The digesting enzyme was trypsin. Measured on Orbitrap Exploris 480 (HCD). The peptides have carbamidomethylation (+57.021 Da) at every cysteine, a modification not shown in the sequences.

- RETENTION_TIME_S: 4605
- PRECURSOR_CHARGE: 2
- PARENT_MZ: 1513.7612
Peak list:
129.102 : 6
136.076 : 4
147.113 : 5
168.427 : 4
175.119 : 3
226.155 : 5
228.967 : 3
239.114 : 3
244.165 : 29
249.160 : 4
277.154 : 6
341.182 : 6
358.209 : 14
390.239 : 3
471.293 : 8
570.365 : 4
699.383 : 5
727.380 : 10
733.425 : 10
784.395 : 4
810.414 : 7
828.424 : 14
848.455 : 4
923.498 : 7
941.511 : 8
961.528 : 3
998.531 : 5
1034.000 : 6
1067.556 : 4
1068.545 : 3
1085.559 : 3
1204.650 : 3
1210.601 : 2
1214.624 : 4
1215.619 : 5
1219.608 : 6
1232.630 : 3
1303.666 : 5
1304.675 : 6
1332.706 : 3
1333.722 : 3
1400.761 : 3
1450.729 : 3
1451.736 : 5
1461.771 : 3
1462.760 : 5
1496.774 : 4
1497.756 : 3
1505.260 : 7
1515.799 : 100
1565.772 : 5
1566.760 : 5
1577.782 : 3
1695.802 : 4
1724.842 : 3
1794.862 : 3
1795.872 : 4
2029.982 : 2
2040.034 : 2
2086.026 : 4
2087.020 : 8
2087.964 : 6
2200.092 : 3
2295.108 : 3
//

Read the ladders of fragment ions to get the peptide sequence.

Precursor: m/z 1513.7612; charge: 2+; neutral mass: 3025.508 Da.

We read the y series from the C-terminus, starting from water plus a proton (19.018):
y1 147.113: +128.095 = K
y2 244.165: +97.052 = P
y3 358.209: +114.044 = N
y4 471.293: +113.084 = L/I
y5 570.365: +99.072 = V
y6 733.425: +163.060 = Y
y7 848.455: +115.030 = D
y8 961.528: +113.073 = L/I
y? 1332.706: +371.178 = a stretch that the mass alone does not identify
What is left from the last y ion to MH+: 1693.81 = a stretch that the mass alone does not identify

Here is the b series, read from the N-terminus and starting from a proton (1.007):
b2 277.154: +276.147 = a gap that fits L/I + Y (order open)
b3 390.239: +113.085 = L/I
b? 727.380: +337.141 = a stretch that the mass alone does not identify
b? 828.424: +101.044 = T
b? 941.511: +113.087 = L/I
b? 998.531: +57.020 = G
b? 1085.559: +87.028 = S
b? 1232.630: +147.071 = F
b? 1303.666: +71.036 = A
b? 1450.729: +147.063 = F
b? 1565.772: +115.043 = D

Given the precursor mass, the b ion at 1565.772 and the y ion at 1332.706 break bonds that are 129.04 apart: E

Reading, N- to C-terminus: [276.147 Da]L[337.141 Da]TLGSFAFDE[371.178 Da]LDYVLNPK (unresolved stretches are given as masses). Mass does not tell L from I, so L stands for either.

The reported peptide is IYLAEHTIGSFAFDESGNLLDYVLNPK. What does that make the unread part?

276.147 Da is IY, whose residues add up to 276.147.
337.141 Da is AEH, whose residues add up to 337.139.
371.178 Da is SGNL, whose residues add up to 371.180.
Peptide mass: 3025.507 Da (calculated).

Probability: 99%
Fragment ions:
129.102 y1-H2O
136.076 immonium Y
147.113 y1
226.155 y2-H2O
239.114 internal HT
244.165 y2
249.160 a2
277.154 b2
341.182 y3-NH3
358.209 y3
390.239 b3
471.293 y4
570.365 y5
699.383 a6
727.380 b6
733.425 y6
810.414 b7-H2O
828.424 b7
848.455 y7
923.498 b8-H2O
941.511 b8
961.528 y8
998.531 b9
1067.556 b10-H2O
1085.559 b10
1210.601 y22-NH3²⁺
1214.624 b11-H2O
1215.619 b11-H2O iso1
1232.630 b11
1303.666 b12
1304.675 b12 iso1
1332.706 y12
1450.729 b13
1451.736 b13 iso1
1461.771 y13
1505.260 parent-NH3²⁺
1565.772 b14
2086.026 y19
2087.020 y19 iso1